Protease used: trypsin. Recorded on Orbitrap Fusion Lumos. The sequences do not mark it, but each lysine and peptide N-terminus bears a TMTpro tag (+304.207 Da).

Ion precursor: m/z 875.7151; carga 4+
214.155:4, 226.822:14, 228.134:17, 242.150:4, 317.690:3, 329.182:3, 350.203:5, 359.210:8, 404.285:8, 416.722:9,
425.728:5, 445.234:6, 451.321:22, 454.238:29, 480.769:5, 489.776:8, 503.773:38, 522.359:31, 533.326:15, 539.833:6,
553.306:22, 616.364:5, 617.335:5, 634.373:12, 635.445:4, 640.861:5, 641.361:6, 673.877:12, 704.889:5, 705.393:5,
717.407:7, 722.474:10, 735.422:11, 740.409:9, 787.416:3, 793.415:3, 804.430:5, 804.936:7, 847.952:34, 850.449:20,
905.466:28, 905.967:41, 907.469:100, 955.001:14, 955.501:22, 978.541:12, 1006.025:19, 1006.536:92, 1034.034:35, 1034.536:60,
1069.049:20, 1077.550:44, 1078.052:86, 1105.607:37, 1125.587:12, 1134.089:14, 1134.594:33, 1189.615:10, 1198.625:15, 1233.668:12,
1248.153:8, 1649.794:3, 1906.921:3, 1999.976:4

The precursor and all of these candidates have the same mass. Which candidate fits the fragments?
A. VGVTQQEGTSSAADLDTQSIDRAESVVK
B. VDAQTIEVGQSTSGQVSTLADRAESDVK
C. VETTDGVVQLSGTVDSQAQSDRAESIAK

C, sequence VETTDGVVQLSGTVDSQAQSDRAESIAK. Matched b and y ions per candidate: 2 for A, 5 for B and 24 for C.

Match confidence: confident
Annotation: 907.47 = b6, 1006.54 = b7, 1078.05 = y18 2+ 13C, 1034.54 = y17 2+ 13C, 1077.55 = y18 2+, 905.97 = y14 2+ 13C, 1105.61 = b8, 1034.03 = y17 2+, 847.95 = y13 2+, 1134.59 = y19 2+ 13C, 522.36 = y2, 905.47 = y14 2+, 451.32 = y1, 955.50 = y15 2+ 13C, 1069.05 = y18-NH3 2+, 850.45 = b5, 228.13 = int VQ, 533.33 = b2, 1134.09 = y19 2+, 955.00 = y15 2+, 634.37 = b3, 1125.59 = y19-NH3 2+, 978.54 = a7, 1233.67 = b9, 735.42 = b4, 1189.62 = y20-NH3 2+, 722.47 = y4, 740.41 = y11 2+, 404.29 = b1, 804.94 = y12 2+ 13C, 717.41 = b4-H2O, 539.83 = y7 2+, 641.36 = y9 2+ 13C, 640.86 = y9 2+, 705.39 = y10 2+ 13C, 804.43 = y12 2+, 616.36 = b3-H2O, 704.89 = y10 2+, 242.15 = int QL, 214.16 = int QL-CO, 635.45 = y3, 329.18 = int QLS